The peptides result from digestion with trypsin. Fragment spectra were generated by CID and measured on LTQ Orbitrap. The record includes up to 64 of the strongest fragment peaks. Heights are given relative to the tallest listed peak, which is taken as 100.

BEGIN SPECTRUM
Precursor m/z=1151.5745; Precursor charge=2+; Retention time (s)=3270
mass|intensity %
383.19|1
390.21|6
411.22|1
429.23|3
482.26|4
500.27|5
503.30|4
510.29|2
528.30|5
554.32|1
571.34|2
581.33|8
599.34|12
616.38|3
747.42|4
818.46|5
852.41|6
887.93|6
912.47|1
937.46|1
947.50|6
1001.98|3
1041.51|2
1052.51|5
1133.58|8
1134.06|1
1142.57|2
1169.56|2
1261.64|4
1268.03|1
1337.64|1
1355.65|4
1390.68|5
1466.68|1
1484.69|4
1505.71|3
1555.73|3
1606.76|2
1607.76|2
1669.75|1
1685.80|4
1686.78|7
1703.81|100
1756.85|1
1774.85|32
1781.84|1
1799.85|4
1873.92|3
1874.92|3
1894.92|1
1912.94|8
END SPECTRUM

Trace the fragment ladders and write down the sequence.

Neutral precursor mass: 2301.134 Da, from m/z 1151.5745 at charge 2+.

For the y series, read from the C-terminus and start from water plus a proton (19.018):
y 390.21: +371.19 = a gap (residues unknown)
y 503.30: +113.09 = L/I
y 616.38: +113.08 = L/I
y 747.42: +131.04 = M
y 818.46: +71.04 = A
y 947.50: +129.04 = E
y 1133.58: +186.08 = W
y 1261.64: +128.06 = Q
y 1390.68: +129.04 = E
y 1505.71: +115.03 = D
y 1606.76: +101.05 = T
y 1703.81: +97.05 = P
y 1774.85: +71.04 = A
y 1873.92: +99.07 = V
The whole peptide (MH+) lies 428.22 above the last y ion, matching a gap (residues unknown)

We read the b series from the N-terminus, starting from a proton (1.007):
b 429.23: +428.22 = a gap (residues unknown)
b 528.30: +99.07 = V
b 599.34: +71.04 = A
b 912.47: +313.13 = a gap (residues unknown)
b 1041.51: +129.04 = E
b 1169.56: +128.05 = Q
b 1355.65: +186.09 = W
b 1484.69: +129.04 = E
b 1555.73: +71.04 = A
b 1686.78: +131.05 = M
b 1799.85: +113.07 = L/I
b 1912.94: +113.09 = L/I
Beyond the last b ion, up to the whole peptide (MH+, less water): 371.19 = a gap (residues unknown)

These steps get as far as <428.22>VAPTDEQWEAMLL<371.19>, leaving the gaps open. Read L as L or I.

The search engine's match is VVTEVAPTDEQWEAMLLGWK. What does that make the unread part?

VVTE accounts for the 428.22 gap (calc. 428.227).
GWK accounts for the 371.19 gap (calc. 371.196).
The peptide's calculated mass is 2301.135 Da.

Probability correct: 0.99
What each peak is:
| m/z | ion |
|---|---|
| 1703.81 | y14+ |
| 1774.85 | y15+ |
| 599.34 | b6+ |
| 1912.94 | b17+ |
| 581.33 | b6-H2O+ |
| 1133.58 | y9+ |
| 1686.78 | b15+ |
| 947.50 | y8+ |
| 887.93 | y15++ |
| 852.41 | y14++ |
| 390.21 | y3+ |
| 1052.51 | y18++ |
| 1390.68 | y11+ |
| 818.46 | y7+ |
| 528.30 | b5+ |
| 503.30 | y4+ |
| 1685.80 | y14-H2O+ |
| 747.42 | y6+ |
| 1799.85 | b16+ |
| 1484.69 | b13+ |
| 1261.64 | y10+ |
| 1355.65 | b12+ |
| 616.38 | y5+ |
| 1505.71 | y12+ |
| 1874.92 | y16+ M+1 |
| 1555.73 | b14+ |
| 1001.98 | y17++ |
| 1873.92 | y16+ |
| 429.23 | b4+ |
| 510.29 | b5-H2O+ |
| 1607.76 | y13+ M+1 |
| 571.34 | a6+ |
| 1606.76 | y13+ |
| 1169.56 | b11+ |
| 1142.57 | parent-H2O++ |
| 1041.51 | b10+ |
| 912.47 | b9+ |
| 1894.92 | b17-H2O+ |
| 1337.64 | b12-H2O+ |
| 1756.85 | y15-H2O+ |
| 1669.75 | b15-NH3+ |
| 1781.84 | b16-H2O+ |
| 411.22 | b4-H2O+ |
| 1466.68 | b13-H2O+ |
| 937.46 | y16++ |